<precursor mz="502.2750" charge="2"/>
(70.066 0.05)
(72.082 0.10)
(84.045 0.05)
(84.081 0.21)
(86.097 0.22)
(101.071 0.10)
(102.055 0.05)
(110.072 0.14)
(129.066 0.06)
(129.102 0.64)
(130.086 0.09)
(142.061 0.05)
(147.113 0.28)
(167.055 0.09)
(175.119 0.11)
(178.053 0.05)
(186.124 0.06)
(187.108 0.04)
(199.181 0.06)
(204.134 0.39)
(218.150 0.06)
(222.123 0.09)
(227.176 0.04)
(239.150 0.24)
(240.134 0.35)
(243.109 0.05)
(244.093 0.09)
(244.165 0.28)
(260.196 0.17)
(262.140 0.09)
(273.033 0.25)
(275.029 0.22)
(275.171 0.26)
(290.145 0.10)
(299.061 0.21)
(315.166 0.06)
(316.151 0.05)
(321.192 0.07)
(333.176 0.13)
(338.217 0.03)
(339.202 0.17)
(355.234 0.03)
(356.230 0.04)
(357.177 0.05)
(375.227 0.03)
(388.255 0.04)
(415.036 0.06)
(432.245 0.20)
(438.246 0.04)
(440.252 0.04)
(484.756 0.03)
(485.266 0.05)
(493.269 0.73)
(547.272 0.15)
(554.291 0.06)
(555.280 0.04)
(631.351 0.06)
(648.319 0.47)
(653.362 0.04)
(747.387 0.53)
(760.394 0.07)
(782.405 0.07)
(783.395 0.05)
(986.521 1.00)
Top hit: QKVTDVEGK
Est. probability: 99%
Other candidates: none found
Modified residues: none; Intensity explained: 56%; Bond coverage: 8 of 8; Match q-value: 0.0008
Interpreted peaks:
ion	m/z
imm V	72.082
imm E-H2O	84.045
imm K-NH3	84.081
a1	101.071
imm E	102.055
y1-H2O	129.102
y1-NH3	130.086
y1	147.113
y2-H2O	186.124
y2-NH3	187.108
y2	204.134
b2-H2O	239.150
b2-NH3	240.134
y3-H2O	315.166
y3-NH3	316.151
y3	333.176
b3-H2O	338.217
b3-NH3	339.202
b3	356.230
y4	432.245
y8 2+	438.246
b4-NH3	440.252
precursor-H2O 2+	493.269
y5	547.272
b5-H2O	554.291
b5-NH3	555.280
y6	648.319
b6-H2O	653.362
y7	747.387
b7-H2O	782.405
b7-NH3	783.395

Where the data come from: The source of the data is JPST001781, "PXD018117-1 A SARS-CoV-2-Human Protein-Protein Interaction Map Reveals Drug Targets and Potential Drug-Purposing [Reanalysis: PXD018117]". Enzyme used for proteolysis: trypsin. Instrument for these spectra: Q Exactive Plus.